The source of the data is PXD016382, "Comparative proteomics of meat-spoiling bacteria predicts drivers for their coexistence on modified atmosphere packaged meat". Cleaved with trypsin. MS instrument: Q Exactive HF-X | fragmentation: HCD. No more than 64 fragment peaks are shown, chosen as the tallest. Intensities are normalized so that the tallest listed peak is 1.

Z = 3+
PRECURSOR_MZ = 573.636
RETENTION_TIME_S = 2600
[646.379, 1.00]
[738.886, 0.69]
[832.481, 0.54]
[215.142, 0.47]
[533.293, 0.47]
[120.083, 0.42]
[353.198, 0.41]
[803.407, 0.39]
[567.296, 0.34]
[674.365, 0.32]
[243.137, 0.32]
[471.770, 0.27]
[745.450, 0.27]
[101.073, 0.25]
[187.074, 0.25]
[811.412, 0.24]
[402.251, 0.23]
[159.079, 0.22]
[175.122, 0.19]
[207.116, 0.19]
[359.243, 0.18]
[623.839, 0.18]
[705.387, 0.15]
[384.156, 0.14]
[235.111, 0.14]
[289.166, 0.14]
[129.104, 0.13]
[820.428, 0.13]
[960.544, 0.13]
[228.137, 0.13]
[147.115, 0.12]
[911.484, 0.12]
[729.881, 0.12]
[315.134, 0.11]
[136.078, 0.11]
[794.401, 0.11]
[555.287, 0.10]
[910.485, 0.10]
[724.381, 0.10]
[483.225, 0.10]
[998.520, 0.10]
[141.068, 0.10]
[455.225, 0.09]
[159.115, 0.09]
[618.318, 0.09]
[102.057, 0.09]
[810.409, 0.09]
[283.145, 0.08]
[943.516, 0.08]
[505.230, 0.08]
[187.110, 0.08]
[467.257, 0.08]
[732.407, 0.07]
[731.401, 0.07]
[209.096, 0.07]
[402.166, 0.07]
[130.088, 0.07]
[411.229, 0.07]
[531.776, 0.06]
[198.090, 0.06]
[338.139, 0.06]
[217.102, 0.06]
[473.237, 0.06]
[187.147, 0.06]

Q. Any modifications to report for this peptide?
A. None.

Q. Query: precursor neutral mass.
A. 1717.886 Da, calculated as (m/z − 1.00728) × 3.

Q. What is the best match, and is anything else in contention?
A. IEETIAELDYRPNR
Probability correct: 99%

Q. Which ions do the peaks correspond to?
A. 102.06 imm(E), 136.08 imm(Y), 175.12 y1, 215.14 a2, 243.14 b2, 289.17 y2, 353.20 y5^2, 455.23 b4-H2O, 467.26 y7^2, 531.78 y8^2, 567.30 y9^2, 623.84 y10^2, 674.37 y11^2, 705.39 y5, 729.88 y12-H2O^2, 738.89 y12^2, 794.40 y13-H2O^2, 803.41 y13^2
Likely co-fragmented peptide: GEQSVLMLNR (2+, m/z 573.81): 187.07 b2, 315.13 b3, 402.17 b4, 402.25 y3, 533.29 y4, 646.38 y5, 745.45 y6, 832.48 y7, 960.54 y8